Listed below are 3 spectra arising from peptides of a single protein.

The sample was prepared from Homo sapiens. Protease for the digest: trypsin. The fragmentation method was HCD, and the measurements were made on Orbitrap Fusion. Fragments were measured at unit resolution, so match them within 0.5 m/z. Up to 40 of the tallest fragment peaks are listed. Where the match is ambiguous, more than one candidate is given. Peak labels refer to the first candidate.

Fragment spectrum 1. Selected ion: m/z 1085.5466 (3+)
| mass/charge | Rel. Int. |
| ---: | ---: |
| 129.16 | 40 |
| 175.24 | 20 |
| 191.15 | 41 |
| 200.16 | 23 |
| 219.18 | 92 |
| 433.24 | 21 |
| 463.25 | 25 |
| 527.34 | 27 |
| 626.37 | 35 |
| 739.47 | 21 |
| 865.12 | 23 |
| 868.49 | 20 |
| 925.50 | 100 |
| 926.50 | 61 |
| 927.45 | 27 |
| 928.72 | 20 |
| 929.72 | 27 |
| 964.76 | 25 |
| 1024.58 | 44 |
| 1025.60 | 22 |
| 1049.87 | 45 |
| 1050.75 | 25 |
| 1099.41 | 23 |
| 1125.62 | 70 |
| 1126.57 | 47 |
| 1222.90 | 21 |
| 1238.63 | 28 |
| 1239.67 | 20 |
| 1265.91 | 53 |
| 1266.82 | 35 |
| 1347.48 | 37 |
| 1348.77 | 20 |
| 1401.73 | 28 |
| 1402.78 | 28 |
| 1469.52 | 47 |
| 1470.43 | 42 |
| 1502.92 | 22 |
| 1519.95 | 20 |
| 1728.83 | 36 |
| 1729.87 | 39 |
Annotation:
175.24 y1
191.15 a2
219.18 b2
433.24 b4
463.25 y8^2
527.34 y4
626.37 y5
739.47 y6
865.12 y15^2
868.49 y7
925.50 y8
926.50 y8 isotope
964.76 y17^2
1024.58 y9
1025.60 y9 isotope
1049.87 y19^2
1099.41 y20^2
1125.62 y10
1126.57 y10 isotope
1238.63 y11
1239.67 y11 isotope
1265.91 y23^2
1347.48 y24^2
1401.73 y12
1402.78 y25-18^2
1469.52 y26^2
1728.83 y15
1729.87 y15 isotope
Rank 1: FAVDEYSDMVAVAKPMVYITVGELVNTHR [99%]

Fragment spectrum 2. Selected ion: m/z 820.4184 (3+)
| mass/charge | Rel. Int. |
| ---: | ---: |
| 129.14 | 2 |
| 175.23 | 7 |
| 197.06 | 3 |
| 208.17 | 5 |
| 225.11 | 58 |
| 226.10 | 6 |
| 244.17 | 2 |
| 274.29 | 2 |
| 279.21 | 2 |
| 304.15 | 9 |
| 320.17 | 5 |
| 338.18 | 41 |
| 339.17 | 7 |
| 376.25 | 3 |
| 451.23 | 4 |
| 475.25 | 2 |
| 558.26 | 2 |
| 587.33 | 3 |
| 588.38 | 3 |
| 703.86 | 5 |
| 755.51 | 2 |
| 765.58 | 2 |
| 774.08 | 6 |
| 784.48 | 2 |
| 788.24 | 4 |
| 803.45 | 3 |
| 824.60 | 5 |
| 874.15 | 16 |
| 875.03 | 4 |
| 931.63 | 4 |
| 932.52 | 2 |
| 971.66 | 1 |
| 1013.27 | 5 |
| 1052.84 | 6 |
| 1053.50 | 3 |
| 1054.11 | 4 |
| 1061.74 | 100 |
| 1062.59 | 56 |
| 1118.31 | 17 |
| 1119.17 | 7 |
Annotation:
175.23 y1
197.06 a2
225.11 b2
320.17 b3-18
338.18 b3
558.26 y4
774.08 y13^2
784.48 y6
824.60 y14^2
874.15 y15^2
931.63 y16^2
1013.27 y17^2
1061.74 y18^2
1118.31 y19^2
Rank 1: SHLPYDVTPEQALSHPEVQRR [99%]

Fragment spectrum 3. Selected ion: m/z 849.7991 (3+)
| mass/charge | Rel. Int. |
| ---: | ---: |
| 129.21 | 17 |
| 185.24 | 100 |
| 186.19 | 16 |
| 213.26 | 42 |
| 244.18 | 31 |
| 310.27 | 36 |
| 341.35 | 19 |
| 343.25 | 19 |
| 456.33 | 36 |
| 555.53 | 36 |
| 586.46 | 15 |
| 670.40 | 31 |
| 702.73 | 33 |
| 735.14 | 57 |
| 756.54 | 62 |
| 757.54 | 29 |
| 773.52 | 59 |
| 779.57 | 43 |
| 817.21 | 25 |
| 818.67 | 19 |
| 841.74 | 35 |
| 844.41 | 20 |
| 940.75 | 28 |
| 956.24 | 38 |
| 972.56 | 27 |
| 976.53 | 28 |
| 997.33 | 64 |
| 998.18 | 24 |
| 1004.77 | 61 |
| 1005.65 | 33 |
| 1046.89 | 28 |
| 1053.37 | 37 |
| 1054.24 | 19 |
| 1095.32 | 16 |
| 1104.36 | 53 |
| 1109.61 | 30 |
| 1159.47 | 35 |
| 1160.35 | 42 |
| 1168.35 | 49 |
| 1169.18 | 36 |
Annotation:
129.21 y1-18
185.24 a2
213.26 b2
310.27 y2
341.35 b3
456.33 b4
555.53 b5 or y9^2
670.40 b12^2
756.54 y6
757.54 y6 isotope
817.21 y21^3
818.67 y14^2
940.75 y16^2
972.56 y8
997.33 y17^2
1046.89 y18^2
1095.32 y19-18^2
1104.36 y19^2
1109.61 y9
1168.35 y20^2
Rank 1: VIQDVLEDKVLSVHTDPVHLYK [99%]

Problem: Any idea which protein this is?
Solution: Ras GTPase-activating-like protein IQGAP3 (IQGAP3, Q86VI3).